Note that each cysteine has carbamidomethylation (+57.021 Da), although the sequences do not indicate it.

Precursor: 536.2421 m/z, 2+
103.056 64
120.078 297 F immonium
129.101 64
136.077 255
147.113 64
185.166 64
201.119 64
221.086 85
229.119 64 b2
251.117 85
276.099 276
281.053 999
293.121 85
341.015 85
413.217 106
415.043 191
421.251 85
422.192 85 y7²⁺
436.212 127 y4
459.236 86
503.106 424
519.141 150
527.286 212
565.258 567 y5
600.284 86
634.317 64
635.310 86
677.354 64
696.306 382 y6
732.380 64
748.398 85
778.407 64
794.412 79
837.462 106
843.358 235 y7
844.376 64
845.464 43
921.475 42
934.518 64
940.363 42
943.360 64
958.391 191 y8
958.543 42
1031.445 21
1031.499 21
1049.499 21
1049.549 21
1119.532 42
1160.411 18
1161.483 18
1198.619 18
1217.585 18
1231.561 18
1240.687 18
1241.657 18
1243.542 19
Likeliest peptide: LDFMESSSR
Probability: 99%
Modifications: none; Formula: C44H70N12O17S; Error: -0.6 ppm; Share of listed intensity explained: 29%; Cleavages seen: 5 of 8; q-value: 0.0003; Source protein: BEACH domain-containing protein (CEY00_Acc14608, A0A2R6QSA9); Location: 1978-1986; Order not fixed by the main ion series: S6-R9

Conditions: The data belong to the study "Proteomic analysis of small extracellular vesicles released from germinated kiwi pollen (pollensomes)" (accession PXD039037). Organism of origin: Actinidia chinensis. The sample: material: extracellular vesicles from pollen; treatment: germinated pollen; medium: germination medium (10% sucrose, boric acid, calcium nitrate). Proteins were digested with trypsin. Analysis was carried out on TripleTOF 6600.